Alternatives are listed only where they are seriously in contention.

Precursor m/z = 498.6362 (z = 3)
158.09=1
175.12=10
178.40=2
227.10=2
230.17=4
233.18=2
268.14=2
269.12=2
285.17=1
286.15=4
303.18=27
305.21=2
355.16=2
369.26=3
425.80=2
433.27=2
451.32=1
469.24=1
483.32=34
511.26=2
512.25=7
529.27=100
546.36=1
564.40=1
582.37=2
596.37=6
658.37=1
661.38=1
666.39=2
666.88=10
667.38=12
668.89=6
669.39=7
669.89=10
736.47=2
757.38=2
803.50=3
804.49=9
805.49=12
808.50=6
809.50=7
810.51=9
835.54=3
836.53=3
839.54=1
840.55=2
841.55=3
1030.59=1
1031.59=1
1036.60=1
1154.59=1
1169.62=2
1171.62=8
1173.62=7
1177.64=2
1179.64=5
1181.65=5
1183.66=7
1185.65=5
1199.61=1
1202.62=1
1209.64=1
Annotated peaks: 175.12 [y1+], 303.18 [y2+], 529.27 [y4+], 757.38 [y6+], 369.26 [b1++], 425.80 [b2++], 483.32 [b3++], 596.37 [b5++], 158.09 [y1-NH3+], 285.17 [y2-H2O+], 286.15 [y2-NH3+], 511.26 [y4-H2O+], 512.25 [y4-NH3+], 227.10 [internal PE], 355.16 [internal PEQ], 305.21 [cleaved tag]
Interpretation: [TMTpro]-K[TMTpro]LDPEQR
Conf.: high, 98%
Explained intensity: 53%
Bond coverage: 5 of 6
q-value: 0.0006
Neutral mass: 1492.887 Da

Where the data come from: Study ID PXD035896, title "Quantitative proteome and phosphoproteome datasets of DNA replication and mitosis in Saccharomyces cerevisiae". The sample was prepared from Saccharomyces cerevisiae. Experimental condition: strain: W303; material: cells; genotype: wild type; medium: YEPD (yeast extract, peptone, glucose); method: TMT isobaric labelling. The peptides result from digestion with trypsin. Ion dissociation was performed by HCD.